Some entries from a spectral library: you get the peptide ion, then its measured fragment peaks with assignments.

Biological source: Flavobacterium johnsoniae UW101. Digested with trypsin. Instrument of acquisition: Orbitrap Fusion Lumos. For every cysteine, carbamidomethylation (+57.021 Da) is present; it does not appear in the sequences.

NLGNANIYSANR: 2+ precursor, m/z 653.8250
(120.080 8)
(129.101 32)
(130.085 6)
(136.075 9) Y immonium
(141.101 8)
(147.112 7)
(155.117 11)
(169.096 5)
(172.070 6) internal-GN
(175.118 13) y1+
(183.112 13)
(186.086 6) internal-NA
(186.123 5)
(191.117 5)
(200.138 84) a2+
(211.107 8) b2-NH3+
(223.154 4)
(226.117 7)
(226.154 4)
(228.133 32) b2+
(231.096 34)
(240.133 4)
(243.108 4) internal-GNA
(244.164 4)
(251.149 7)
(268.128 5) b3-NH3+
(272.134 4) y2-NH3+
(280.128 3)
(285.154 10) b3+
(295.138 4)
(324.129 3)
(340.123 5)
(360.197 9) y3+
(382.171 4) b4-NH3+
(399.197 4) b4+
(408.186 6)
(425.212 5)
(431.227 3)
(436.179 4) internal-YSAN
(447.228 25) y4+
(453.207 8) b5-NH3+
(470.234 6) b5+
(522.228 4)
(550.223 4)
(567.247 3) b6-NH3+
(593.267 7) y5-NH3+
(610.291 63) y5+
(620.274 5)
(685.393 4)
(723.373 26) y6+
(733.356 4)
(779.390 4)
(820.393 5) y7-NH3+
(837.415 45) y7+
(891.424 4) y8-NH3+
(896.418 4)
(908.452 30) y8+
(1005.471 8) y9-NH3+
(1006.472 9) y9-NH3+ iso1
(1022.493 21) y9+
(1062.488 14) y10-NH3+
(1079.514 100) y10+
(1202.581 7)
(1203.568 5)
Posterior probability: 99%

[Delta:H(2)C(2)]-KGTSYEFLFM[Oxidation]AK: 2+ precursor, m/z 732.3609
(127.122 12) a1+
(129.101 40) y1-H2O+
(130.085 21) y1-NH3+
(136.074 9) Y immonium
(147.112 33) y1+
(149.524 6)
(155.117 52) b1+
(191.083 7)
(200.138 9) y2-H2O+
(212.138 16) b2+
(214.084 13)
(218.149 38) y2+
(231.112 8)
(261.159 8) internal-FL
(295.110 9) internal-FM[Oxidation]
(301.186 32) y3-CH4SO+
(364.196 7)
(365.183 37) y3+
(380.141 8) internal-SYE
(382.207 7) b4-H2O+
(448.253 31) y4-CH4SO+
(478.253 6)
(512.251 21) y4+
(535.284 12) a5+
(541.769 6)
(561.336 7) y5-CH4SO+
(563.276 7) b5+
(625.337 12) y5+
(671.854 6)
(674.310 10) b6-H2O+
(675.296 21) b6-NH3+
(682.857 7)
(691.352 6)
(691.851 39)
(692.330 18)
(700.363 100) precursor-CH4SO++
(708.404 13) y6-CH4SO+
(711.290 9)
(723.852 17) precursor-NH3++
(724.350 18) precursor-NH3++ iso1
(772.405 11) y6+
(811.395 12) a7+
(812.389 7)
(821.376 8) b7-H2O+
(822.364 30) b7-NH3+
(837.447 11) y7-CH4SO+
(839.389 41) b7+
(841.384 7)
(901.438 9) y7+
(924.473 8) a8+
(925.479 8) a8+ iso1
(934.460 16) b8-H2O+
(935.451 29) b8-NH3+
(952.472 57) b8+
(1054.513 9)
(1071.537 11)
(1082.516 10) b9-NH3+
(1087.532 12)
(1099.539 26) b9+
(1182.573 9) b10-CH4SO+
(1245.605 21) y11-CH4SO+
(1253.602 9)
(1271.624 9)
(1310.610 7)
Posterior probability: 85%

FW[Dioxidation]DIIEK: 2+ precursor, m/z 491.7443
(107.450 2)
(108.699 2)
(110.070 12)
(112.111 3)
(115.992 3)
(117.362 3)
(120.075 5)
(120.080 100) F immonium
(129.101 27) y1-H2O+
(130.085 24) y1-NH3+
(136.075 7)
(136.086 23)
(146.798 3)
(147.112 47) y1+
(164.081 15)
(165.101 18)
(169.132 4)
(173.127 4)
(174.054 19)
(197.128 4)
(199.180 4)
(216.958 4)
(216.972 4)
(219.210 3)
(223.143 12)
(229.117 12)
(240.133 6)
(258.143 22) y2-H2O+
(260.195 9)
(261.123 5)
(266.148 7)
(269.142 6)
(276.154 25) y2+
(284.160 5)
(299.149 11)
(327.143 45)
(327.165 5)
(334.102 9)
(342.202 6) internal-DII
(347.227 14)
(349.916 4)
(366.142 10) b2+
(379.232 8)
(389.237 16) y3+
(412.195 11)
(412.232 13)
(419.190 5)
(440.227 66)
(447.186 9) internal-W[Dioxidation]DI
(464.875 4)
(481.169 14) b3+
(485.628 5)
(502.321 11) y4+
(506.267 4)
(543.347 20)
(603.352 5)
(617.347 25) y5+
(636.346 11)
(656.434 10)
(705.367 23)
(723.378 12)
(819.493 6)
(835.415 20) y6+
(854.477 5)
Posterior probability: 90%